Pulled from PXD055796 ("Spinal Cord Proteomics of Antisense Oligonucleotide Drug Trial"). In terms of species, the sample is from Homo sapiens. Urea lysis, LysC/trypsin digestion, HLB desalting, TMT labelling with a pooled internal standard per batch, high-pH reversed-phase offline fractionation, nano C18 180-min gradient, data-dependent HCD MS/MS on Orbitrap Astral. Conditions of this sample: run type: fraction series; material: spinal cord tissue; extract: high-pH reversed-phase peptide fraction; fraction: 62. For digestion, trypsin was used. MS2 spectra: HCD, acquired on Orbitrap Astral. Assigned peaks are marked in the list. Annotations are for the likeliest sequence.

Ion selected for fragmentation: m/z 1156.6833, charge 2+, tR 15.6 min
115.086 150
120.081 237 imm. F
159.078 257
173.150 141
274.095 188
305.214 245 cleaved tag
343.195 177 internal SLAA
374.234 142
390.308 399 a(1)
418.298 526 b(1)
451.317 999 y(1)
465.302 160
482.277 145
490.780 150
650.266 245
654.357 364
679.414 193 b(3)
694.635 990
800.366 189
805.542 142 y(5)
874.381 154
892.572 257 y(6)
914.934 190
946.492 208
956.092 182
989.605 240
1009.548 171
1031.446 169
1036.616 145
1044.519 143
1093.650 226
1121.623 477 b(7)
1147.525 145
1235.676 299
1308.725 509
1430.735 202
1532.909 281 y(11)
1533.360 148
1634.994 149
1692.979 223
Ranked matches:
1. (tmtpro)-IFNTNNLWISLAAVK(tmtpro), probability 99%
Mods: a TMTpro tag on the N-terminus and a TMTpro tag on K15
Elemental formula: C96[13C]14H176N22[15N]4O27
Mass error: -1.2 ppm
Bonds covered: 7 of 14
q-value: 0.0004
Protein: UTP--glucose-1-phosphate uridylyltransferase (UGP2, Q16851)
Species: Homo sapiens
Order not fixed by the main ion series: F2-N3, N5-L7, W8-I9, L11-V14